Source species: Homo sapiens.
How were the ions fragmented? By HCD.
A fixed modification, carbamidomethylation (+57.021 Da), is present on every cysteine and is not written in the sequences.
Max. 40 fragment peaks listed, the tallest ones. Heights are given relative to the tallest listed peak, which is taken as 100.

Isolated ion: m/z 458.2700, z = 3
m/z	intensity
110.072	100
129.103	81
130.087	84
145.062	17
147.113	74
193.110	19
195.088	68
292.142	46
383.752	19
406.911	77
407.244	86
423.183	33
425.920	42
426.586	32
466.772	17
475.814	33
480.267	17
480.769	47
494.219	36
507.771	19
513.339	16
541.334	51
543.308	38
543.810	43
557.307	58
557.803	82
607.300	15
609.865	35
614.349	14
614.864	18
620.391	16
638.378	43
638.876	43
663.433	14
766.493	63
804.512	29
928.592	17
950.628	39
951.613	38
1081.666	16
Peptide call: PGHMALPRPGVIK
Confidence: 0.99
Runners-up: none
Mass error: +5.3 ppm
Share of listed intensity explained: 73%
Backbone bonds with an ion: 10 of 12
Taxon: Homo sapiens
Neutral mass: 1371.788 Da
Stretches of unproven order: P7-R8, P9-G10
Fragment assignments:
110.072	100	imm(H)
129.103	81	y1-H2O+
130.087	84	y1-NH3+
145.062	17	unknown
147.113	74	y1+
193.110	19	unknown
195.088	68	int(GH)
292.142	46	b3+
383.752	19	y7++
406.911	77	y11+++
407.244	86	y11+++ isotope
423.183	33	b4+
425.920	42	y12+++
426.586	32	unknown
466.772	17	unknown
475.814	33	y9++
480.267	17	unknown
480.769	47	unknown
494.219	36	b5+
507.771	19	b10++
513.339	16	y5+
541.334	51	y10++
543.308	38	unknown
543.810	43	unknown
557.307	58	b11++
557.803	82	unknown
607.300	15	b6+
609.865	35	y11++
614.349	14	unknown
614.864	18	unknown
620.391	16	int(PRPGVI)
638.378	43	y12++
638.876	43	y12++ isotope
663.433	14	unknown
766.493	63	y7+
804.512	29	unknown
928.592	17	unknown
950.628	39	y9+
951.613	38	unknown
1081.666	16	y10+